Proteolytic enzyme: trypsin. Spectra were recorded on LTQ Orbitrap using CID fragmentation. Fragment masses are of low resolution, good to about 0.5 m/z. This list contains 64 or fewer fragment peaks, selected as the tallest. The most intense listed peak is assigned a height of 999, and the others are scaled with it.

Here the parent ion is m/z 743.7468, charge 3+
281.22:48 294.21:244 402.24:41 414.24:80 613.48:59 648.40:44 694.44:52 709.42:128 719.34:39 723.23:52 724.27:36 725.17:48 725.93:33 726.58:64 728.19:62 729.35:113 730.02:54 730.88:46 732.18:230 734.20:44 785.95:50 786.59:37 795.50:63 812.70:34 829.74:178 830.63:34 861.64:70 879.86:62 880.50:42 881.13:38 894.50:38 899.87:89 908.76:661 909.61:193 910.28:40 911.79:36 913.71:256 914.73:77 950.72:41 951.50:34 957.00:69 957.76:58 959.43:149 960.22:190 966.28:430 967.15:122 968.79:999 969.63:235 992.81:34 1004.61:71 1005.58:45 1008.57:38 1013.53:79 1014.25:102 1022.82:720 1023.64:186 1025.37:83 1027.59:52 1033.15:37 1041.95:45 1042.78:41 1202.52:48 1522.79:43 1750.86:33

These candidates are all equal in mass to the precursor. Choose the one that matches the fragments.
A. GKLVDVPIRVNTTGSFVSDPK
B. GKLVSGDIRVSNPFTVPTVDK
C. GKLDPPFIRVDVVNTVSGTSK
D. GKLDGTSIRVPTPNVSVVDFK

D fits best.

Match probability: 99%
Fragment matches: y2 (294.21), y6 (694.44), y9 (1004.61), y11 (1202.52), y13^2+ (729.35), y14^2+ (785.95), y15^2+ (829.74), y17^2+ (908.76), y18^2+ (966.28), y19^2+ (1022.82), b4 (414.24), b10 (1027.59), b12^2+ (613.48), b17^2+ (861.64), b19^2+ (968.79), y18-H2O^2+ (957.00), y19-H2O^2+ (1013.53), b3-H2O (281.22), b19-H2O^2+ (959.43), b20-H2O^2+ (1033.15), y17-H2O^2+ or y17-NH3^2+ (899.87), y9 13C (1005.58)